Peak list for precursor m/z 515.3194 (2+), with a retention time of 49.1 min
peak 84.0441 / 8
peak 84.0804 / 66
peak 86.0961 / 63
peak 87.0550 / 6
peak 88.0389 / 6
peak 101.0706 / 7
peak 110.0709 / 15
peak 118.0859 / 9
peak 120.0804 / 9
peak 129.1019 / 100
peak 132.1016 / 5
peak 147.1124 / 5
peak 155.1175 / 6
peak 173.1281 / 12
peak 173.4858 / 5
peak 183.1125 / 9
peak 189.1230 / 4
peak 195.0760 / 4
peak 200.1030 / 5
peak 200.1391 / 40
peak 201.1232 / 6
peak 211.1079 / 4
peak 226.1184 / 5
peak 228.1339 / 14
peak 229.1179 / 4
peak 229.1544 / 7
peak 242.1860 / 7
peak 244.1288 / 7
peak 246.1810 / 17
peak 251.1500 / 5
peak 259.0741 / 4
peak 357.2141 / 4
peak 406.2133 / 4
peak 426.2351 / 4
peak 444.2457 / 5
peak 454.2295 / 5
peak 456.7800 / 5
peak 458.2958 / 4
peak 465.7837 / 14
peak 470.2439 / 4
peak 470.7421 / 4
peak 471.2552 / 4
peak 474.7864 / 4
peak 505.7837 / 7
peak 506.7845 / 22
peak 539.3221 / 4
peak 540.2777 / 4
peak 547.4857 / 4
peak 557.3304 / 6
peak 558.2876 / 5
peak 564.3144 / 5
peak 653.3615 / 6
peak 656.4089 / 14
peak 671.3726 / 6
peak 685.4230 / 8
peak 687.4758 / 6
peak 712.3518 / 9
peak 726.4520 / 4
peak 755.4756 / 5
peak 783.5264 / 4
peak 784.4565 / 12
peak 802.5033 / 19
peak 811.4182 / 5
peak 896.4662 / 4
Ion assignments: 118.0859 [y1]; 246.1810 [y2]; 687.4758 [y6]; 802.5033 [y7]; 458.2958 [y8^2+]; 228.1339 [b2]; 471.2552 [b4]; 558.2876 [b5]; 671.3726 [b6]; 784.4565 [b7]; 456.7800 [b8^2+]; 229.1544 [y2-17]; 211.1079 [b2-17]; 454.2295 [b4-17]; 540.2777 [b5-18]; 653.3615 [b6-18]; 87.0550 [a1]; 200.1391 [a2]; 357.2141 [internal LDK]; 444.2457 [internal LDKS]; 84.0804 [immonium K-17]; 86.0961 [immonium L/I]; 88.0389 [immonium D]
Candidates, best first:
  NLDKSILKV - 0.99
Chemical formula: C46H84N12O14 | Theoretical neutral mass: 1028.6230 Da | Precursor mass error: +1.2 ppm | Share of listed intensity explained: 46% | Backbone bonds with an ion: 8 of 8 | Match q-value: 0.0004 | Source protein: ATP-dependent RNA helicase DHX29 (DHX29, Q7Z478) | Organism: Homo sapiens | Precursor neutral mass: 1028.624 Da | Stretches of unproven order: none

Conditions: This sample is of Homo sapiens origin. The peptides were analyzed without enzymatic digestion. Note that the data were acquired on Orbitrap Fusion with HCD fragmentation.